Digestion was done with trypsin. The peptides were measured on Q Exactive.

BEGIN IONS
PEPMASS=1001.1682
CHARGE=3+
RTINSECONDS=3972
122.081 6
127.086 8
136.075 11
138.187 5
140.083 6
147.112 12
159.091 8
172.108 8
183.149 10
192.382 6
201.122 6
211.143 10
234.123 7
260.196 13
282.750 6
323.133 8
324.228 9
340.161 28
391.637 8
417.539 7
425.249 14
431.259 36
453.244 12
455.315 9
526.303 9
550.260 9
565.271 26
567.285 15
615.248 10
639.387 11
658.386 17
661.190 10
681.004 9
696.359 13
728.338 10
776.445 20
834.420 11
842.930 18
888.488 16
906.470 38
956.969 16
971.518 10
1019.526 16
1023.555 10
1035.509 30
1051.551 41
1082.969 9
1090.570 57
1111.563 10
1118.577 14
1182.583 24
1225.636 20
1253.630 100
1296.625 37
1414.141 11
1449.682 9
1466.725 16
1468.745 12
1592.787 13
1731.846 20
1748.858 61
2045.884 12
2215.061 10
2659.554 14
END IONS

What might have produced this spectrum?
AMPIIIHGDAAYPGQGINFETM(+15.99)NLGNLK
Estimated probability: 0.99
Close rivals: -

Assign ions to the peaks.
{"147.112": "y1", "260.196": "y2", "431.259": "y4", "658.386": "y6", "906.470": "y8", "1035.509": "y9", "1182.583": "y10", "1296.625": "y11", "1466.725": "y13", "1748.858": "y16", "526.303": "b5", "639.387": "b6", "776.445": "b7", "1019.526": "b10", "1090.570": "b11", "1253.630": "b12", "1592.787": "b16", "971.518": "y9-CH4SO", "1118.577": "y10-CH4SO", "1731.846": "y16-NH3", "1225.636": "a12", "183.149": "int. PI-CO", "211.143": "int. PI", "324.228": "int. PII", "340.161": "int. PGQG", "453.244": "int. PGQGI", "567.285": "int. PGQGIN", "136.075": "Imm-Y"}

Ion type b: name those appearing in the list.
b5, b6, b7, b10, b11, b12 and b16.

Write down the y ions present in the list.
y1, y2, y4, y6, y8, y9, y10, y11, y13 and y16.

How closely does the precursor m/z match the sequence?
With a calculated m/z of 1001.1685, the error comes to -0.3 ppm.